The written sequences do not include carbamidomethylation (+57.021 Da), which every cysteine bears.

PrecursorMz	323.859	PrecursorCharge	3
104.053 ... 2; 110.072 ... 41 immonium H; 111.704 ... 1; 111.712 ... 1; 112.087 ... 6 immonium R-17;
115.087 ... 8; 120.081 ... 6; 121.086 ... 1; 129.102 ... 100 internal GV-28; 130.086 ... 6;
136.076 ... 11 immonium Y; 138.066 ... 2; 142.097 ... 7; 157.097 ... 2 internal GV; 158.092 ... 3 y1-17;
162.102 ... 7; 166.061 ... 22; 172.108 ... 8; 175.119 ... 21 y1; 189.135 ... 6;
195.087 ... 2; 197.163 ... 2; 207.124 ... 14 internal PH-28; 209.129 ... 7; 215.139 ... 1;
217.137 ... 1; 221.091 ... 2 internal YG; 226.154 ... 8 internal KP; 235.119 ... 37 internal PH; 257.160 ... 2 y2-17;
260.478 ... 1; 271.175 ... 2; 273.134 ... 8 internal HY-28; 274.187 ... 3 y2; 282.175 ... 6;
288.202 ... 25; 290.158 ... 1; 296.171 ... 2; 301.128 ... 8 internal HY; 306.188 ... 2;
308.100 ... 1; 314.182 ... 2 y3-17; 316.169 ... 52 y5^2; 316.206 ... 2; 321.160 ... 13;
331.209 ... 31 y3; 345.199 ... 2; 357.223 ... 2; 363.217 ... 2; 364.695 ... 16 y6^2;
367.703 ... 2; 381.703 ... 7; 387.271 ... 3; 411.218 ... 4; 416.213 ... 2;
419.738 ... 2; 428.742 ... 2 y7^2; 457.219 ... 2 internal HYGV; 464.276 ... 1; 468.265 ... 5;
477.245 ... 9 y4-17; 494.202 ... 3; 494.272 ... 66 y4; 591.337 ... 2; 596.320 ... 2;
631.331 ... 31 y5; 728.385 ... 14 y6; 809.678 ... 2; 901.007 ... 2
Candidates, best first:
1) IKPHYGVR (0.99)
Elemental formula: C45H72N14O10
Monoisotopic mass: 968.5556 Da
Bond coverage: 7 of 7
Protein: Actin-related protein 2/3 complex subunit 3 (NCU09572, Q7S4M8)
Neutral mass: 968.555 Da

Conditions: The sample was sourced from Neurospora crassa. Sample details: strain: FGSC 2489; genotype: wild type; medium: Vogel's salts, pre-grown on 2% sucrose; treatment: glucomannodextrins; dose: 2 mM; time: 2 minute. Proteins were subjected to digestion with trypsin. The data come from Q Exactive.